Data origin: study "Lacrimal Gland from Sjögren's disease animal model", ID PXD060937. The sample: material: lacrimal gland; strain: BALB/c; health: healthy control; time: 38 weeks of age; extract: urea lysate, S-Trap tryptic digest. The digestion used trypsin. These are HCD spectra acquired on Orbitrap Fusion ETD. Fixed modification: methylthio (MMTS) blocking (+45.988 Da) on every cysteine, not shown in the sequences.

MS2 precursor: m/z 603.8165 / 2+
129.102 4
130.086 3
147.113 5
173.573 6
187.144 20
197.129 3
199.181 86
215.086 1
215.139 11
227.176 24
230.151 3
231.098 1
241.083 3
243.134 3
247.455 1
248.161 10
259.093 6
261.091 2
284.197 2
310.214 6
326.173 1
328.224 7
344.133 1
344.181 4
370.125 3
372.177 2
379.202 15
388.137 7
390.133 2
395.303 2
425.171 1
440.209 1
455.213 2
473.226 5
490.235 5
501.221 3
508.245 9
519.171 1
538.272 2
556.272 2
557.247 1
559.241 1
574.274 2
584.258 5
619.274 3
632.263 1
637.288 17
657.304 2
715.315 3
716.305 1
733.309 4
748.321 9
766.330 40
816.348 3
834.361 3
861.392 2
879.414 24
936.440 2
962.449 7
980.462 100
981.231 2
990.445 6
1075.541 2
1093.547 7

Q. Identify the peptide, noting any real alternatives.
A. LITLEEEMTK [99%]

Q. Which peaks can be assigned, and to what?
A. {"129.102": "y1-H2O", "130.086": "y1-NH3", "147.113": "y1", "187.144": "internal IT-CO", "197.129": "internal IT-H2O", "199.181": "a2", "215.139": "internal IT", "227.176": "b2", "230.151": "y2-H2O", "231.098": "internal EE-CO", "241.083": "internal EE-H2O", "243.134": "internal LE", "248.161": "y2", "259.093": "internal EE", "261.091": "internal EM", "310.214": "b3-H2O", "326.173": "internal TLE-H2O", "328.224": "b3", "344.181": "internal TLE", "370.125": "internal EEE-H2O", "372.177": "internal LEE", "379.202": "y3", "388.137": "internal EEE", "390.133": "internal EEM", "440.209": "y7 2+", "473.226": "internal TLEE", "490.235": "y4-H2O", "501.221": "internal LEEE", "508.245": "y4", "538.272": "y9-H2O 2+", "619.274": "y5-H2O", "637.288": "y5", "748.321": "y6-H2O", "766.330": "y6", "879.414": "y7", "962.449": "y8-H2O", "980.462": "y8", "1075.541": "y9-H2O", "1093.547": "y9"}

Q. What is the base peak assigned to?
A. For m/z 980.462, the assignment is y8: the last 8 residues (TLEEEMTK), charge 1+.

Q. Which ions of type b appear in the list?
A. b2 and b3.

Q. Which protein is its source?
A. Protein disulfide-isomerase (P4hb, P09103), residues 319 to 328.